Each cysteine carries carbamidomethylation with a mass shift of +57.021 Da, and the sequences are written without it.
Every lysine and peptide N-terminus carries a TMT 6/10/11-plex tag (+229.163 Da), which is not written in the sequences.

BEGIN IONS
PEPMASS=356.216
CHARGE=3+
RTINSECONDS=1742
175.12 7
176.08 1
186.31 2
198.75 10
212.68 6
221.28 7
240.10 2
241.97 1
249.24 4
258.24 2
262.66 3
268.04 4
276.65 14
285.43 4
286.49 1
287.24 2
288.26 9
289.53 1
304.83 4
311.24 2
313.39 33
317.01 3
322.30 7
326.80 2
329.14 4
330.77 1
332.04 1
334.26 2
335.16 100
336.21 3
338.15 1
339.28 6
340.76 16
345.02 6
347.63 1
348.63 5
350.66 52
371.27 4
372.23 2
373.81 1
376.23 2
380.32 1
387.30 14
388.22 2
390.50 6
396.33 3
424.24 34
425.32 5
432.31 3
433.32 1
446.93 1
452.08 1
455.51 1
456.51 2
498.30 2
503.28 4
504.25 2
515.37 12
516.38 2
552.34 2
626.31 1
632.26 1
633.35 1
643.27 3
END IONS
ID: GHQQVLR 0.98
Formula: C43[13C]4H80N15[15N]O12
Calculated mass: 1065.6246 Da
Cleavages seen: 6 of 6
Source protein: RhoGEF domain (PAPYR_6273, A0ABQ8UHZ3)
Location: 698-704
Protein's organism: Paratrimastix pyriformis
Fragment matches:
ion	m/z
y1	175.12
y2	288.26
y3	387.30
y4	515.37
y5++	322.30
b1	287.24
b2	424.24
b3	552.34
b3++	276.65
b4++	340.76
a2	396.33
y3 M+1	388.22
b2 M+1	425.32
y4 M+1	516.38

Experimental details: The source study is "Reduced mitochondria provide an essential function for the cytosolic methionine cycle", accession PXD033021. This one is from Paratrimastix pyriformis. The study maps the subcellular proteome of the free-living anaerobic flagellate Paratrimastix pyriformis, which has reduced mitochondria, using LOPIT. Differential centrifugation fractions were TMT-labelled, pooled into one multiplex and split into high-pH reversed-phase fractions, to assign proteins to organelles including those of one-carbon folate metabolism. Sample details: material: cells; tmt channels: differential centrifugation subcellular fractions (LOPIT). Peptides were generated by digestion with trypsin. Instrument: Orbitrap Fusion (fragmentation by CID). The fragment scans are low resolution (about ±0.5 m/z).